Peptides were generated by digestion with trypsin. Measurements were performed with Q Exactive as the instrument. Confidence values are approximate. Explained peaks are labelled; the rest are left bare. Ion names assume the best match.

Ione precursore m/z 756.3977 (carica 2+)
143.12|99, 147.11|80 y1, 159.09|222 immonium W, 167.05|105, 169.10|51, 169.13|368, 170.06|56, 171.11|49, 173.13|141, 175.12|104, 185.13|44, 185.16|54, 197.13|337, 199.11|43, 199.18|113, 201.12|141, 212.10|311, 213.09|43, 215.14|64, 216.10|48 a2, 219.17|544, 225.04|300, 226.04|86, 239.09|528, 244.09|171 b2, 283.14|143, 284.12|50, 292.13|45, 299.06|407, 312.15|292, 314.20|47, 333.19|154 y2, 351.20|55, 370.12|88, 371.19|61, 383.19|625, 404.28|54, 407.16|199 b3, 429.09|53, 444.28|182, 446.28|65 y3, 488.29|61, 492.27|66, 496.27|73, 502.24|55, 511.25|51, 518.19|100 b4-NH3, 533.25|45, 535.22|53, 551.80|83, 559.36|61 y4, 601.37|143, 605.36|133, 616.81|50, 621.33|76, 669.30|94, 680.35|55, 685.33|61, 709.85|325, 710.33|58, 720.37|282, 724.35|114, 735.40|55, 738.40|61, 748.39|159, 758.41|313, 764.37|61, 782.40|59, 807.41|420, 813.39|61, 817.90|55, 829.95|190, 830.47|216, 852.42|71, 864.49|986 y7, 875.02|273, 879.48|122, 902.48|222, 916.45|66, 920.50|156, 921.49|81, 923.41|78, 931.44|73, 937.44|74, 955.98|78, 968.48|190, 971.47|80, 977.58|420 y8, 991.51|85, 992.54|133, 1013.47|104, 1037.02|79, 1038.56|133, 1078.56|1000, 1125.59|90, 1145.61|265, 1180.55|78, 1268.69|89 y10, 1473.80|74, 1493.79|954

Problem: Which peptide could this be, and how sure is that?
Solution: QDYQLGFTLIWK
Certainty: secure, 98%
Other candidates: n/a

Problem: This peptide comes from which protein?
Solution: Aminoacyl tRNA synthase complex-interacting multifunctional protein 2 (AIMP2, Q13155), residues 179 to 190.

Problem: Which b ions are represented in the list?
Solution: b2 and b3.